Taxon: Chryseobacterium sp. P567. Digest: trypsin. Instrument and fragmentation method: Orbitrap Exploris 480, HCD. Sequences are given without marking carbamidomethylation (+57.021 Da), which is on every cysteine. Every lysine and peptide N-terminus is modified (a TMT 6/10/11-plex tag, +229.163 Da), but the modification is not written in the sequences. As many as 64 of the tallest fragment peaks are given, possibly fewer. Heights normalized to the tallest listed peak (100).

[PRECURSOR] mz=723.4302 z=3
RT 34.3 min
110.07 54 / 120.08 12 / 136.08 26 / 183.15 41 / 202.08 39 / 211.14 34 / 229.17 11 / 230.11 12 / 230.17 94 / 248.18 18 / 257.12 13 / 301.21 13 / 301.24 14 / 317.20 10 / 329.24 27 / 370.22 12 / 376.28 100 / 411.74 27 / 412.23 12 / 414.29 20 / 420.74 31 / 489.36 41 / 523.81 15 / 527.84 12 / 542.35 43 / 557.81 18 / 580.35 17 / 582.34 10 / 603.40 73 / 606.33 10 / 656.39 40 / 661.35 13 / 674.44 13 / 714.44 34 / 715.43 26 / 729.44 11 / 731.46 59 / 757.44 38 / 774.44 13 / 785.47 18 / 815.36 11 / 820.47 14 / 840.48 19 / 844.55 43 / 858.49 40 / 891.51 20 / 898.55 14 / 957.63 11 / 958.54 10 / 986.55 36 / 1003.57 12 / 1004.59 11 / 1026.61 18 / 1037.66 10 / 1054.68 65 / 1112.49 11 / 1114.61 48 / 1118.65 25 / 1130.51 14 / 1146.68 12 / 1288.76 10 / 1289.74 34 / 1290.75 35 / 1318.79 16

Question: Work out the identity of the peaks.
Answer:
376.28  y1
489.36  y2
603.40  y3
731.46  y4
844.55  y5
957.63  y6
1054.68  y7
527.84  y7^2+
301.21  b1
414.29  b2
542.35  b3
656.39  b4
757.44  b5
858.49  b6
986.55  b7
1114.61  b8
714.44  y4-NH3
1037.66  y7-NH3
840.48  b6-H2O
729.44  a5
183.15  internal PL-CO
211.14  internal PL
230.11  internal TQ
257.12  internal QQ
230.17  tag ion

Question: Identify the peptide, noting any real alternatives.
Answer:
#1 ALQNTTQQPLLQNLK, probability 99%

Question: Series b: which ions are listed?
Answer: b1, b2, b3, b4, b5, b6, b7 and b8.

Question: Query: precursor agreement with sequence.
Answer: The m/z should be 723.4316 in theory, so the error is -2.0 ppm.

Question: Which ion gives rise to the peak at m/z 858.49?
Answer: You are looking at b6 at m/z 858.49, which corresponds to the first 6 residues (ALQNTT), charge 1+.